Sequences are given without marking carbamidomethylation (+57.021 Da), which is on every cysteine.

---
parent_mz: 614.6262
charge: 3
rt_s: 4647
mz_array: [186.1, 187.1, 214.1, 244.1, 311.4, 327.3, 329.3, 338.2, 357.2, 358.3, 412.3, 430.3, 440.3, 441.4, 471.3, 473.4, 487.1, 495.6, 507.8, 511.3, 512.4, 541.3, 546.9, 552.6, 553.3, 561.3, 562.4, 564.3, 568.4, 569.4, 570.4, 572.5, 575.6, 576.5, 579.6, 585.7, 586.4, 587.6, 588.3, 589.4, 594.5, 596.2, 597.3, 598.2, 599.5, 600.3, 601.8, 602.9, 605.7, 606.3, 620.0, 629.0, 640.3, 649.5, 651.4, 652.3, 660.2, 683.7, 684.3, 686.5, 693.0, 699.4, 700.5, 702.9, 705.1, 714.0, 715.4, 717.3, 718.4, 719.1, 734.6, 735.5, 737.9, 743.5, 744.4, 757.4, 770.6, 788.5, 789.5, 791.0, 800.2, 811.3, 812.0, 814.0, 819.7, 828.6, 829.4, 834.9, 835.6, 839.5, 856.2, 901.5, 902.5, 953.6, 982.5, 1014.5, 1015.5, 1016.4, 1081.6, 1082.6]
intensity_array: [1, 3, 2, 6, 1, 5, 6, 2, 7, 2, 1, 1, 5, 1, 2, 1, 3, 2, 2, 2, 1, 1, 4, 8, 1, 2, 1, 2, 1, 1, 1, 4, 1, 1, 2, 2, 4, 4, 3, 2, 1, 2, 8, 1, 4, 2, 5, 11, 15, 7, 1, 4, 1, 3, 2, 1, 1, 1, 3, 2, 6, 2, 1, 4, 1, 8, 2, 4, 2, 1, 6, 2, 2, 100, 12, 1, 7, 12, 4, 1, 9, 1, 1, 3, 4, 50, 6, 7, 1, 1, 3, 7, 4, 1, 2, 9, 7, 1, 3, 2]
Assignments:
- 187.1: b2
- 244.1: b3
- 357.2: b4
- 440.3: b5-H2O
- 441.4: b5-H2O M+1
- 471.3: y4
- 564.3: y9++
- 686.5: b12++
- 693.0: y11++
- 699.4: y6
- 700.5: y6 M+1
- 743.5: y12++
- 800.2: y13++
- 828.6: y14++
Interpretation: DAGITQEHQYIDLHTT
Estimated confidence: 0.99
Lower-ranked matches: none in contention
Mods: none | Chemical formula: C79H120N22O29 | Theoretical neutral mass: 1840.8592 Da | Error: -1.3 ppm | Intensity explained: 41% | Bond coverage: 7 of 15 | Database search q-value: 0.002 | Neutral mass: 1840.857 Da | Cleavage: one end was not made by the enzyme | Residues the ladder does not order: D1-A2, Q6-E7, H8-Y10, I11-D12, L13-T16

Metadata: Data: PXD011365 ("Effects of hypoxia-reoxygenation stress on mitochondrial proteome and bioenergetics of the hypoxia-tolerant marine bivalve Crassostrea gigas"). The specimen is from Magallana gigas. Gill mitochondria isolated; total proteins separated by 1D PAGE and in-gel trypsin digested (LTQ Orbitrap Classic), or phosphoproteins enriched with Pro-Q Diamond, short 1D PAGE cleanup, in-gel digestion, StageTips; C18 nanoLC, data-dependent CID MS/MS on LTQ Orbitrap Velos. Sample conditions: material: gill mitochondria; extract: phosphoprotein-enriched mitochondrial proteins. Digestion enzyme: trypsin. For these spectra the fragmentation method was CID. Fragment m/z values are accurate only to about 0.5.